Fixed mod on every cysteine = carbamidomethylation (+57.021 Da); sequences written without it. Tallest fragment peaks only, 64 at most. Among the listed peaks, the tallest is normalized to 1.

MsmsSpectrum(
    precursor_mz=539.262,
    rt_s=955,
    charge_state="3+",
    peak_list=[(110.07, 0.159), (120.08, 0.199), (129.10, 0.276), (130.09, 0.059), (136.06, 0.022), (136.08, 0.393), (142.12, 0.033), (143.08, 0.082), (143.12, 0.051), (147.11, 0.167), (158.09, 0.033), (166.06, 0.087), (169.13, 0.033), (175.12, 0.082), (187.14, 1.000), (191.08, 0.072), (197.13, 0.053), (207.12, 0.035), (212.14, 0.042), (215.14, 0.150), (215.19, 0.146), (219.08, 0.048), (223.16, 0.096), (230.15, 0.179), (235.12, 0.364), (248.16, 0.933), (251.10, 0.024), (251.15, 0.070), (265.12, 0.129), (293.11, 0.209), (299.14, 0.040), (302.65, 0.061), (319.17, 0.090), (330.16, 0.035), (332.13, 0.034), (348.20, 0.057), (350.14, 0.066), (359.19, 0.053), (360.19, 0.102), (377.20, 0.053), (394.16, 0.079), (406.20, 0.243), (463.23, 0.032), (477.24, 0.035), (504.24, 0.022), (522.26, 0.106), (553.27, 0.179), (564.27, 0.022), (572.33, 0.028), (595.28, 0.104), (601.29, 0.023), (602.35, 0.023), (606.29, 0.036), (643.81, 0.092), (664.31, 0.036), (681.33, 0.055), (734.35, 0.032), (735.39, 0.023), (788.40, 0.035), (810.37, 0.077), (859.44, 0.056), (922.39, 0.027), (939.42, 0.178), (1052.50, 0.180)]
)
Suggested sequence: TLDPHIEEQFSSGR
Confidence: high, 99%
Mods: none | Elemental formula: C69H106N20O25 | Theoretical neutral mass: 1614.7638 Da | Explained intensity: 51% | Bond coverage: 11 of 13 | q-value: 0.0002 | Observed mass: 1614.764 Da
Identified fragments: 175.12 [y1+], 319.17 [y3+], 406.20 [y4+], 553.27 [y5+], 681.33 [y6+], 810.37 [y7+], 939.42 [y8+], 1052.50 [y9+], 595.28 [y10++], 643.81 [y11++], 215.14 [b2+], 330.16 [b3+], 564.27 [b5+], 158.09 [y1-NH3+], 664.31 [y6-NH3+], 922.39 [y8-NH3+], 197.13 [b2-H2O+], 788.40 [b7-H2O+], 187.14 [a2+], 207.12 [PH-CO internal], 223.16 [HI-CO internal], 235.12 [PH internal], 251.15 [HI internal], 348.20 [PHI internal], 350.14 [DPH internal], 463.23 [LDPH internal], 477.24 [PHIE internal], 606.29 [PHIEE internal], 734.35 [PHIEEQ internal], 110.07 [immonium H], 120.08 [immonium F]

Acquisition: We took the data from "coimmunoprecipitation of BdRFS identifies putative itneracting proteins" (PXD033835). Source species: Brachypodium distachyon. Conditions of this sample: material: leaf; health: healthy; extract: co-immunoprecipitation eluate, in-gel trypsin digest. The protease here was trypsin. The fragmentation method was HCD, and the measurements were made on Q Exactive HF.